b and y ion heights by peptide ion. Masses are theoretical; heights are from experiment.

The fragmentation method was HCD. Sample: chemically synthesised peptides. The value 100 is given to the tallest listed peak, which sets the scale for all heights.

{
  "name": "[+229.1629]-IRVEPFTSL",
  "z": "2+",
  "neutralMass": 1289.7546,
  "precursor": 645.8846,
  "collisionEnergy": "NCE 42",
  "ms2": [[132.10, 39, "y(1)"], [219.13, 60, "y(2)"], [320.18, 5, "y(3)"], [343.25, 15, "b(1)"], [364.24, 100, "b(4)++"], [412.76, 87, "b(5)++"], [486.30, 51, "b(6)++"], [499.36, 17, "b(2)"], [536.82, 22, "b(7)++"], [564.30, 8, "y(5)"], [580.34, 12, "b(8)++"], [598.42, 5, "b(3)"], [727.47, 30, "b(4)"], [824.52, 6, "b(5)"], [948.51, 3, "y(8)"], [971.59, 11, "b(6)"], [1072.64, 3, "b(7)"]]
}

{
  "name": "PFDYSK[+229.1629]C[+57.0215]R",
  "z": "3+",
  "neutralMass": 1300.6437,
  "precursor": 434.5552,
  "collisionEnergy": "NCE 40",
  "ms2": [[175.12, 88, "y(1)"], [245.13, 7, "b(2)"], [335.15, 14, "y(2)"], [346.71, 4, "y(3)++"], [360.16, 9, "b(3)"], [390.22, 13, "y(4)++"], [471.76, 100, "y(5)++"], [529.27, 37, "y(6)++"], [602.80, 44, "y(7)++"], [692.41, 2, "y(3)"], [779.44, 8, "y(4)"], [942.50, 5, "y(5)"], [1057.53, 5, "y(6)"]]
}

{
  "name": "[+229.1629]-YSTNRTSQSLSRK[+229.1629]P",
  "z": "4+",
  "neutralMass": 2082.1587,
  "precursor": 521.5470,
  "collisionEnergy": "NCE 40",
  "ms2": [[116.07, 28, "y(1)"], [237.17, 2, "y(2)++"], [315.22, 5, "y(3)++"], [358.73, 5, "y(4)++"], [393.23, 28, "b(1)"], [415.28, 14, "y(5)++"], [426.23, 28, "b(5)++"], [458.79, 37, "y(6)++"], [473.33, 56, "y(2)"], [476.76, 5, "b(6)++"], [480.27, 44, "b(2)"], [501.62, 7, "y(11)+++"], [520.27, 28, "b(7)++"], [522.82, 35, "y(7)++"], [535.31, 7, "y(12)+++"], [537.62, 33, "b(12)+++"], [564.32, 28, "y(13)+++"], [566.34, 100, "y(8)++"], [581.31, 35, "b(3)"], [584.30, 44, "b(8)++"], [616.86, 95, "y(9)++"], [627.82, 77, "b(9)++"], [684.36, 21, "b(10)++"], [695.36, 16, "b(4)"], [727.88, 16, "b(11)++"], [805.93, 14, "b(12)++"]]
}